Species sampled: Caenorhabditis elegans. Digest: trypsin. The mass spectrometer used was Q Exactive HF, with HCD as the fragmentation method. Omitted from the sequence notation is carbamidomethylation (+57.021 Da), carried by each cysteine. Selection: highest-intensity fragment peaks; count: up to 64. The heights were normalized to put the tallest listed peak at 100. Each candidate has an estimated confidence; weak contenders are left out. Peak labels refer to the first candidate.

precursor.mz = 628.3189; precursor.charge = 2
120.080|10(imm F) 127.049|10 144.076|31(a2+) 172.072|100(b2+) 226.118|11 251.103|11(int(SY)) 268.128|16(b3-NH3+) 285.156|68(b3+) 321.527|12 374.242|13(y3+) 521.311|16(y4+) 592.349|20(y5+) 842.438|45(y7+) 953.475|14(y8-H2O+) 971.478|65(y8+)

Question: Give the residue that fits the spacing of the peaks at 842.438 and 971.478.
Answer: Observed 129.040, residue mass 129.043, matched to glutamate (E).

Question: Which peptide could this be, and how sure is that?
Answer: NGLESYAFNLK - near certain, 99%

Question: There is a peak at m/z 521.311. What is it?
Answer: The peak at m/z 521.311 is assigned to y4+, which represents the last 4 residues (FNLK), charge 1+.

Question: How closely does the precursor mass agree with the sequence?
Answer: The theoretical m/z is 628.3195, which gives an error of -1.0 ppm.